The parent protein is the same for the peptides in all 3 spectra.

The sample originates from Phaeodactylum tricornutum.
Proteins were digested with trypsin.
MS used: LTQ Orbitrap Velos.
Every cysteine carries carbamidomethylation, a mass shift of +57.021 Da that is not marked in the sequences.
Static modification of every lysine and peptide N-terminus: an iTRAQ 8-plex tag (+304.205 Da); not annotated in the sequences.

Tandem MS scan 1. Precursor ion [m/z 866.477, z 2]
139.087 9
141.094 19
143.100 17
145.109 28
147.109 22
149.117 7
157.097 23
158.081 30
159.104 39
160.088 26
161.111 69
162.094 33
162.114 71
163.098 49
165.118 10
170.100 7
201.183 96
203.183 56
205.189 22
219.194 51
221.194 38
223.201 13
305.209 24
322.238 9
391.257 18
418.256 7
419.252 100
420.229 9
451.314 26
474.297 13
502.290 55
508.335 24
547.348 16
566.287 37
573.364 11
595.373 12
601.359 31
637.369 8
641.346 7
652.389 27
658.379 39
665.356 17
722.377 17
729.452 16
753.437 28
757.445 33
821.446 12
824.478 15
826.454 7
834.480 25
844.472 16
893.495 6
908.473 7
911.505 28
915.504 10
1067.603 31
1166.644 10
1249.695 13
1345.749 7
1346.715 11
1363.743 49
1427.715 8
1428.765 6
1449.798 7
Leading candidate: NM(ox)VGVSATGSGK - secure, 99%
Annotated peaks: 451.314 = y_1+, 508.335 = y_2+, 595.373 = y_3+, 652.389 = y_4+, 753.437 = y_5+, 824.478 = y_6+, 911.505 = y_7+, 1067.603 = y_9+, 1166.644 = y_10+, 419.252 = b_1+, 566.287 = b_2+, 665.356 = b_3+, 722.377 = b_4+, 821.446 = b_5+, 908.473 = b_6+, 893.495 = y_7-H2O+, 1249.695 = y_11-CH4SO+, 502.290 = b_2-CH4SO+, 601.359 = b_3-CH4SO+, 658.379 = b_4-CH4SO+, 757.445 = b_5-CH4SO+, 391.257 = a_1+, 637.369 = a_3+, 834.480 = parent-CH4SO++, 305.209 = whole tag

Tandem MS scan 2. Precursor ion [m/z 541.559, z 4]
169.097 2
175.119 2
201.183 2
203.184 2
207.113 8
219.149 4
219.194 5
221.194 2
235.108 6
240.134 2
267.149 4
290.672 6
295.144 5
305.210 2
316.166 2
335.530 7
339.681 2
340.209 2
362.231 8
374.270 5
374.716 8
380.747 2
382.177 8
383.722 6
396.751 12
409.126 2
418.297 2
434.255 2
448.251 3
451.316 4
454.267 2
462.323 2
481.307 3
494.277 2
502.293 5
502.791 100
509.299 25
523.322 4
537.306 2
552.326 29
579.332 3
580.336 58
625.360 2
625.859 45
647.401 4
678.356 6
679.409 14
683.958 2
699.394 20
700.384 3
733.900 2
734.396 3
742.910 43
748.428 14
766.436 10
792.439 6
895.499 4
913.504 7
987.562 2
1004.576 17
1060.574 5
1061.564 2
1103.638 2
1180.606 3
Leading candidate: GFAVSFFVPDKNAR - secure, 99%
Annotated peaks: 175.119 = y_1+, 396.751 = y_4++, 454.267 = y_5++, 1004.576 = y_6+, 502.791 = y_6++, 335.530 = y_6+++, 1103.638 = y_7+, 552.326 = y_7++, 625.859 = y_8++, 699.394 = y_9++, 742.910 = y_10++, 792.439 = y_11++, 362.231 = b_1+, 509.299 = b_2+, 580.336 = b_3+, 679.409 = b_4+, 766.436 = b_5+, 913.504 = b_6+, 1060.574 = b_7+, 494.277 = y_6-NH3++, 733.900 = y_10-H2O++, 734.396 = y_10-NH3++, 748.428 = b_5-H2O+, 895.499 = b_6-H2O+, 481.307 = a_2+, 537.306 = parent-NH3++++, 207.113 = int. SF-CO, 235.108 = int. SF, 267.149 = int. FF-CO, 295.144 = int. FF, 382.177 = int. SFF, 305.210 = whole tag

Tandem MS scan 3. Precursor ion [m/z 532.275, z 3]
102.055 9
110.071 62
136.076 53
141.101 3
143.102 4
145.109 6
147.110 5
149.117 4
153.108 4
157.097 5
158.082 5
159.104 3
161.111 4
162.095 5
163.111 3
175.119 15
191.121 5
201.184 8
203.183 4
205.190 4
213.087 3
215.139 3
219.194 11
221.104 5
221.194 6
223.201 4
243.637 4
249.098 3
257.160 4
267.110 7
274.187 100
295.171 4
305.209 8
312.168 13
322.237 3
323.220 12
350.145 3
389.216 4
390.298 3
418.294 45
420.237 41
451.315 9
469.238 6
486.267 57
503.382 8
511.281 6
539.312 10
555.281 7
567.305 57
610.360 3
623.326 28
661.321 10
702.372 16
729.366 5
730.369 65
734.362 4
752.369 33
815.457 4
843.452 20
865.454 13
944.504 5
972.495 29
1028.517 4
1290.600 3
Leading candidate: DFYIEHPDVR - secure, 99%
Annotated peaks: 175.119 = y_1+, 274.187 = y_2+, 389.216 = y_3+, 486.267 = y_4+, 243.637 = y_4++, 623.326 = y_5+, 312.168 = y_5++, 752.369 = y_6+, 865.454 = y_7+, 1028.517 = y_8+, 420.237 = b_1+, 567.305 = b_2+, 730.369 = b_3+, 843.452 = b_4+, 972.495 = b_5+, 555.281 = b_6++, 661.321 = b_8++, 257.160 = y_2-NH3+, 469.238 = y_4-NH3+, 734.362 = y_6-H2O+, 539.312 = a_2+, 702.372 = a_3+, 815.457 = a_4+, 944.504 = a_5+, 213.087 = int. PD, 249.098 = int. EH-H2O, 267.110 = int. EH, 350.145 = int. HPD, 102.055 = immonium E, 110.071 = immonium H, 136.076 = immonium Y

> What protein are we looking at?
RNA helicase (PHATRDRAFT_17862, B7FQS8).

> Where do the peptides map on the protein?
DFYIEHPDVR (93-102), NMVGVSATGSGK (169-180), GFAVSFFVPDKNAR (474-487).

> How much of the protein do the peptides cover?
They account for 36 of the protein's 529 residues (7%).